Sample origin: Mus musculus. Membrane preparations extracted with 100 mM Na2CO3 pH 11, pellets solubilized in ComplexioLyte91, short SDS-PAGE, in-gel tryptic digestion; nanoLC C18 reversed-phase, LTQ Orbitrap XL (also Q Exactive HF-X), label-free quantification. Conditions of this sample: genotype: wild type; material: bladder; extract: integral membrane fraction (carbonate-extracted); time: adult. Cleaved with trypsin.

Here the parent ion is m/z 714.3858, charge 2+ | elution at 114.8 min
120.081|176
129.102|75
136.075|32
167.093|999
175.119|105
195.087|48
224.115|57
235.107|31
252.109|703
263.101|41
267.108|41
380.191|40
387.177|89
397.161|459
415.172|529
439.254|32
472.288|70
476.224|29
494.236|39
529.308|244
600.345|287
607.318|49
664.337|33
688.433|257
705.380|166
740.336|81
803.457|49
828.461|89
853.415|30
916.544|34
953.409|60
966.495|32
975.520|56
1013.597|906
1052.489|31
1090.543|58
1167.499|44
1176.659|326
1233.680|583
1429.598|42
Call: H(cam)GYPIDLLLSSR
Conf.: 0.65
Next best: (cam)-HGYPIDLLLSSR, 0.25
The site of the modification is ambiguous.
Protein match: Flavin-containing monooxygenase 5 (Fmo5, P97872) | Organism: Mus musculus | Observed mass: 1426.757 Da
Assigned peaks, taking the likeliest candidate:
a1: 167.093
y9: 1013.597
b2: 252.109
y11: 1233.680
b3: 415.172
b3-H2O: 397.161
y10: 1176.659
y6: 688.433
parent-H2O++: 705.380
y1: 175.119
a3: 387.177
b6: 740.336
a2: 224.115
y7: 803.457
y8: 916.544
imm Y: 136.075
b8: 966.495
internal PIDL: 439.254
b7: 853.415